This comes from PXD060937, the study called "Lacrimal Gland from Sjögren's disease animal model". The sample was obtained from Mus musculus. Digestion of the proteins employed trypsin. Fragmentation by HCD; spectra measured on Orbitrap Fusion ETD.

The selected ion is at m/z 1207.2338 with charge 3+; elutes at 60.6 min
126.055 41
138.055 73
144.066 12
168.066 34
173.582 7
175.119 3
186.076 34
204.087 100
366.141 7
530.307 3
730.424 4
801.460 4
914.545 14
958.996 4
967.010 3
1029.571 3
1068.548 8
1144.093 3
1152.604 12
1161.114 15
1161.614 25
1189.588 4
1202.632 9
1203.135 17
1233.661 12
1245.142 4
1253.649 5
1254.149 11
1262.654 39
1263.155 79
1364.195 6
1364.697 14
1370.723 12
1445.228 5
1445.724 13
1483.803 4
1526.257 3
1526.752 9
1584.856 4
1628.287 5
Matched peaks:
- y1 +R, 175.119
- y4 +NIQ, 530.307
- y6 +SI, 730.424
- y7 +A, 801.460
- y8 +L, 914.545
- y9 +D, 1029.571
- y11 +GF, 1233.661
- y12 +H, 1370.723
- y13 +I, 1483.803
- y14 +T, 1584.856
- y17^2 +PNH, 967.010
- ox HexNAc fragment, 138.055
- ox HexNAc fragment, 144.066
- ox HexNAc-2H2O, 168.066
- ox HexNAc-H2O, 186.076
- ox HexNAc, 204.087
- ox HexHexNAc, 366.141
- Y0^2, 1161.114
- Y1^2, 1262.654
- Y2^2, 1364.195
- Y3^2, 1445.228
- Y4^2, 1526.257
- Y0^2 M+1, 1161.614
- Y1^2 M+1, 1263.155
- Y2^2 M+1, 1364.697
- Y3^2 M+1, 1445.724
- Y4^2 M+1, 1526.752
Candidate sequences:
1. LFQPN(+1298.48)HTIHGFDLASINIQR, 90%
Modifications: an N-glycan of composition HexNAc4Hex3 on N5 | Precursor mass error: -1.1 ppm | Bond coverage: 11 of 19 | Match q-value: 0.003 | Source protein: Lactoperoxidase (Lpo, Q5SW46) | Location: 536-555 | Order not shown by the fragments: L1-Q3, P4-H6, G10-F11, S15-I16, N17-Q19